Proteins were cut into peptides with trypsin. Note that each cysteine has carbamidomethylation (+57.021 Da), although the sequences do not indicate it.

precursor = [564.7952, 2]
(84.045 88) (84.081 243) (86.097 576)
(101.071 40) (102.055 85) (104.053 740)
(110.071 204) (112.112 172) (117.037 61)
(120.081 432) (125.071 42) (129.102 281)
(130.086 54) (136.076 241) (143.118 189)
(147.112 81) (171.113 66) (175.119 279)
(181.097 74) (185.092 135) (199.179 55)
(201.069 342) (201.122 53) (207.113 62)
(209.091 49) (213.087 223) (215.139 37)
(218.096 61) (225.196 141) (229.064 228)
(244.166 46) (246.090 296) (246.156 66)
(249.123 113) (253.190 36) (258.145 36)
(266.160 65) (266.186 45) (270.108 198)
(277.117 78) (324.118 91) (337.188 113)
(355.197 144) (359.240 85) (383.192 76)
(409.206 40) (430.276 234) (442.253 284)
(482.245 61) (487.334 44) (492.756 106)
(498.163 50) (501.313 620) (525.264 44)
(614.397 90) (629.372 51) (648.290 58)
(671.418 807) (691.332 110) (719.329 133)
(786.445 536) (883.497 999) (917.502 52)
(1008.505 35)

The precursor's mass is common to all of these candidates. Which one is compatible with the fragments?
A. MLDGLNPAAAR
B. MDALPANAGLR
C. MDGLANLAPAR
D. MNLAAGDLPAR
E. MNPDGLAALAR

Final answer: E, MNPDGLAALAR. Match counts for b and y ions: 2 for A, 1 for B, 2 for C, 5 for D and 11 for E.

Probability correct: 99%
Matched peaks:
86.097: imm. L/I
104.053: imm. M
143.118: GL-CO internal
171.113: GL internal
175.119: y1
185.092: PD-CO internal
213.087: PD internal
218.096: a2
229.064: b2-NH3
246.090: b2
246.156: y2
270.108: PDG internal
359.240: y3
383.192: PDGL internal
430.276: y4
442.253: y9^2
498.163: b5-NH3
501.313: y5
525.264: PDGLAA internal
614.397: y6
671.418: y7
786.445: y8
883.497: y9